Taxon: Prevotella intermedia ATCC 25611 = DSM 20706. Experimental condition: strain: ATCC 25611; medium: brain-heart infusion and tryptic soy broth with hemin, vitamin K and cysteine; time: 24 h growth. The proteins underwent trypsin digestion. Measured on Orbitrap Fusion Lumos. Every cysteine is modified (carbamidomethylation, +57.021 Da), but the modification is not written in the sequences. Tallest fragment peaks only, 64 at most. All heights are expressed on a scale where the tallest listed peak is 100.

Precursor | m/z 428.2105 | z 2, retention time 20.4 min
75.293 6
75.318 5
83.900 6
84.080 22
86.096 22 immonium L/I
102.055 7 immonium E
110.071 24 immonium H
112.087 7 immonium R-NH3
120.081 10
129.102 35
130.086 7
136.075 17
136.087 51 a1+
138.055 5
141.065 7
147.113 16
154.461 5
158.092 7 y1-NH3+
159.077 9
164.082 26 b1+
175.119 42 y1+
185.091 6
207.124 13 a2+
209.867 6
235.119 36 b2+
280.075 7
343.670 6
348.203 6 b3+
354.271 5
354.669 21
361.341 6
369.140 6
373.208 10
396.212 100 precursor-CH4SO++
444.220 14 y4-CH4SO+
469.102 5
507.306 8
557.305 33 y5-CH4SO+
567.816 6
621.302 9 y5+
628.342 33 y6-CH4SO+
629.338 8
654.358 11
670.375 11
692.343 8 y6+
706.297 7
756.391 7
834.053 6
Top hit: [Delta:H(2)C(2)]-HALM[Oxidation]GER (85%) / other (15%)
Modified residues: an acetaldehyde adduct on the N-terminus and oxidation on M4
Monoisotopic mass: 854.4069 Da
Precursor error: -0.5 ppm
Backbone bonds with an ion: 4 of 6
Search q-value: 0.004
Protein match: Protein translocase subunit SecA (secA, A0A0T7APW0)
Organism: Prevotella intermedia